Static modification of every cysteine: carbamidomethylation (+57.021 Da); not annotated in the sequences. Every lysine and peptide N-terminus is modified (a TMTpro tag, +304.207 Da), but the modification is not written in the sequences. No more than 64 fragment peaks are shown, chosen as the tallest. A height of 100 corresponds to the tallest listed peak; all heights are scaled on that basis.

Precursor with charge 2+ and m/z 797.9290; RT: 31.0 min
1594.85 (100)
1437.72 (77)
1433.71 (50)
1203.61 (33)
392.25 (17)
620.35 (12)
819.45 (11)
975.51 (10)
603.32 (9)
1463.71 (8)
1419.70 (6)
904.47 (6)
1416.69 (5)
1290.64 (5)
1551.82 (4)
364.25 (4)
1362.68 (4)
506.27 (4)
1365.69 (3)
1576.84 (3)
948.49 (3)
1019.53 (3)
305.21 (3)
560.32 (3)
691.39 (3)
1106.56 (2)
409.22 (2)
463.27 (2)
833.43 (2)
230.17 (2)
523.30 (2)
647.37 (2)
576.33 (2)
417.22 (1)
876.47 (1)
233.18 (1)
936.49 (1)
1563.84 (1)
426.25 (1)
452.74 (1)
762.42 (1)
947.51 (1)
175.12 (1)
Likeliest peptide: SPSAEGAAPPPGPR (confidence 0.99)
Calculated mass: 1593.8436 Da; Explained intensity: 57%; Bonds covered: 11 of 13; Protein: G protein-regulated inducer of neurite outgrowth 1 (Gprin1, A0A8I6AJM0); Residues: 675-688; Taxon: Rattus norvegicus; Measured neutral mass: 1593.843 Da; Residues whose order the peaks leave open: P11-P13
Peak assignments:
y1: 175.12
tag ion: 305.21
a1: 364.25
b1: 392.25
y4-NH3: 409.22
y4: 426.25
y5-NH3: 506.27
y5: 523.30
b3: 576.33
y6-NH3: 603.32
y6: 620.35
b4: 647.37
y7: 691.39
y8: 762.42
y9: 819.45
b6: 833.43
a7: 876.47
b7: 904.47
a8: 947.51
y10: 948.49
b8: 975.51
y11: 1019.53
y12: 1106.56
y13: 1203.61
precursor: 1594.85

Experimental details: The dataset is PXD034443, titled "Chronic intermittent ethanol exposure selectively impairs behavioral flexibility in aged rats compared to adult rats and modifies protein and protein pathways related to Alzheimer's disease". The sample under study is from Rattus norvegicus. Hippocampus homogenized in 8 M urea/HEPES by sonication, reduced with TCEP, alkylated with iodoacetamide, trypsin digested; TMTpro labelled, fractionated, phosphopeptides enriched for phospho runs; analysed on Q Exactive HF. For digestion, trypsin was used. Mass spectrometer used: Q Exactive HF.